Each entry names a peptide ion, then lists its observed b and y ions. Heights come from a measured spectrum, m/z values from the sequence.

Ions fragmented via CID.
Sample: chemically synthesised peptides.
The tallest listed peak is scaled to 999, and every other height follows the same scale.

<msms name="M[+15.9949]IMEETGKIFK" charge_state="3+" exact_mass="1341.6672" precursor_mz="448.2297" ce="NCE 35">
<mz>147.113 204.136 261.127 268.184 294.181 296.694 347.218 392.167 407.265 476.261 521.210 525.254 541.781 592.382 598.323 598.788 650.252 693.429 751.300 808.322 822.472 936.417 951.515 1049.501 1082.555</mz>
<i>27 2 69 5 16 7 85 35 22 111 19 18 999 28 103 67 14 13 3 2 11 5 4 4 1</i>
<label>"y1" "y3²⁺" "b2" "y4²⁺" "y2" "y5²⁺" "y6²⁺" "b3" "y3" "y8²⁺" "b4" "b9²⁺" "y9²⁺" "y5" "y10²⁺" "b10²⁺" "b5" "y6" "b6" "b7" "y7" "b8" "y8" "b9" "y9"</label>
</msms>

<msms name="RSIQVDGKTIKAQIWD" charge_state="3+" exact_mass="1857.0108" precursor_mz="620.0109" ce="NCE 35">
<mz>243.145 244.140 292.679 320.124 350.193 357.224 378.704 433.208 437.245 485.283 493.275 549.817 551.816 561.267 580.327 584.352 613.864 632.304 637.841 649.383 687.375 699.378 713.412 751.404 756.400 760.399 769.954 807.946 851.462 862.994 873.483 884.495 974.531 985.543 1098.627 1102.625 1159.647 1226.722 1274.674 1297.759</mz>
<i>20 8 9 126 9 41 5 35 8 159 94 102 55 161 472 170 47 22 32 70 17 653 231 18 205 135 999 43 10 142 85 108 163 7 18 4 4 1 3 2</i>
<label>"b4²⁺" "b2" "b5²⁺" "y2" "b6²⁺" "b3" "b7²⁺" "y3" "y7²⁺" "b4" "b9²⁺" "b10²⁺" "y9²⁺" "y4" "y10²⁺" "b5" "b11²⁺" "y5" "y11²⁺" "b12²⁺" "y12²⁺" "b6" "b13²⁺" "y13²⁺" "b7" "y6" "b14²⁺" "y14²⁺" "y15²⁺" "b15²⁺" "y7" "b8" "y8" "b9" "b10" "y9" "y10" "b11" "y11" "b12"</label>
</msms>

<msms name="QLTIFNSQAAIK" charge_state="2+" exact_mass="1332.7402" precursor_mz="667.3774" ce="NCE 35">
<mz>242.150 260.197 309.184 331.234 343.198 366.206 402.271 456.282 496.282 530.330 546.806 603.348 603.350 617.362 717.393 731.405 804.425 878.473 932.484 991.557 1003.521 1074.558 1092.605 1187.642 1205.689</mz>
<i>83 48 4 55 54 4 67 44 36 59 62 51 51 212 17 418 6 999 10 162 13 61 330 60 4</i>
<label>"b2" "y2" "y6²⁺" "y3" "b3" "y7²⁺" "y4" "b4" "y9²⁺" "y5" "y10²⁺" "y11²⁺" "b5" "y6" "b6" "y7" "b7" "y8" "b8" "y9" "b9" "b10" "y10" "b11" "y11"</label>
</msms>

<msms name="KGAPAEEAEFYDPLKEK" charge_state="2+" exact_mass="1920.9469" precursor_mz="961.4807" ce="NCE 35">
<mz>276.155 354.214 404.250 425.251 442.211 517.334 554.293 584.798 597.277 614.387 620.316 683.336 703.317 729.414 749.359 754.373 759.859 784.878 823.907 833.404 883.416 888.428 892.477 897.433 1030.484 1168.589 1193.547 1239.626 1308.574 1368.668 1405.627 1497.711 1518.711 1568.748 1646.806 1665.801 1736.838 1775.849 1793.859</mz>
<i>16 10 104 9 11 139 52 21 9 9 19 33 34 15 34 320 17 46 23 36 346 108 17 82 10 999 15 6 11 3 76 9 116 6 53 2 1 37 4</i>
<label>"y2" "b4" "y3" "b5" "b9²⁺" "y4" "b6" "y9²⁺" "b11²⁺" "y5" "y10²⁺" "b7" "b13²⁺" "y6" "y12²⁺" "b8" "b14²⁺" "y13²⁺" "b15²⁺" "y14²⁺" "b9" "b16²⁺" "y7" "y16²⁺" "b10" "y9" "b11" "y10" "b12" "y11" "b13" "y12" "b14" "y13" "b15" "y14" "y15" "b16" "y16"</label>
</msms>

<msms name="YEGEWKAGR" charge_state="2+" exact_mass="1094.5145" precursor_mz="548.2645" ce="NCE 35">
<mz>175.119 216.140 232.140 293.113 303.178 309.180 350.135 373.701 397.179 402.212 431.272 461.209 466.733 479.177 617.352 665.257 746.394 793.352 803.416 864.389 921.410 932.458</mz>
<i>31 3 73 223 251 156 76 37 11 999 292 41 210 95 567 57 73 24 858 44 26 50</i>
<label>"y1" "y4²⁺" "y2" "b2" "y3" "y5²⁺" "b3" "y6²⁺" "b6²⁺" "y7²⁺" "y4" "b8²⁺" "y8²⁺" "b4" "y5" "b5" "y6" "b6" "y7" "b7" "b8" "y8"</label>
</msms>

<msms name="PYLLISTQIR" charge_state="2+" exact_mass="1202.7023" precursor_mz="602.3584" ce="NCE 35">
<mz>175.119 261.123 288.203 359.216 374.207 415.758 416.262 472.300 487.292 517.309 553.832 600.376 604.341 687.408 717.425 788.455 830.509 916.514 943.594 1029.598 1106.657</mz>
<i>29 442 107 2 694 2 108 7 770 256 11 1 3 118 999 13 628 65 517 58 47</i>
<label>"y1" "b2" "y2" "y6²⁺" "b3" "y7²⁺" "y3" "y8²⁺" "b4" "y4" "y9²⁺" "b5" "y5" "b6" "y6" "b7" "y7" "b8" "y8" "b9" "y9"</label>
</msms>

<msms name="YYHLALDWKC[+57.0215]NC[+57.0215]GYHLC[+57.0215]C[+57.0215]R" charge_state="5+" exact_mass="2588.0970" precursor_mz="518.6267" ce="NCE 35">
<mz>168.078 175.119 248.094 249.113 289.142 303.467 304.636 322.474 324.661 327.134 335.150 373.165 375.818 381.203 397.538 438.716 454.697 464.193 467.176 483.208 495.180 509.874 542.239 561.247 563.223 571.900 577.277 615.601 620.244 648.314 661.287 671.616 675.819 700.260 709.311 732.840 745.323 752.326 761.398 764.307 805.669 809.352 812.855 841.366 857.347 876.425 908.387 914.860 922.898 965.408 971.402 1062.504 1063.463 1125.439 1190.599</mz>
<i>1 4 2 4 12 7 27 7 65 10 7 25 22 52 6 186 30 87 104 139 207 128 11 20 78 791 58 16 65 999 21 179 28 135 79 16 18 15 40 40 2 2 2 3 7 21 7 5 6 2 1 5 2 1 1</i>
<label>"y2²⁺" "y1" "y3²⁺" "y5³⁺" "b4²⁺" "y6³⁺" "y4²⁺" "y7³⁺" "b5²⁺" "b2" "y2" "y5²⁺" "y8³⁺" "b6²⁺" "b9³⁺" "b7²⁺" "y6²⁺" "b3" "y10³⁺" "y7²⁺" "y3" "y11³⁺" "b12³⁺" "b13³⁺" "y8²⁺" "y12³⁺" "b4" "b14³⁺" "y9²⁺" "b5" "b15³⁺" "y15³⁺" "b10²⁺" "y10²⁺" "y16³⁺" "b11²⁺" "y5" "b17³⁺" "b6" "y11²⁺" "b18³⁺" "y18³⁺" "b12²⁺" "b13²⁺" "y12²⁺" "b7" "y6" "y13²⁺" "b14²⁺" "y7" "y14²⁺" "b8" "y16²⁺" "y8" "b9"</label>
</msms>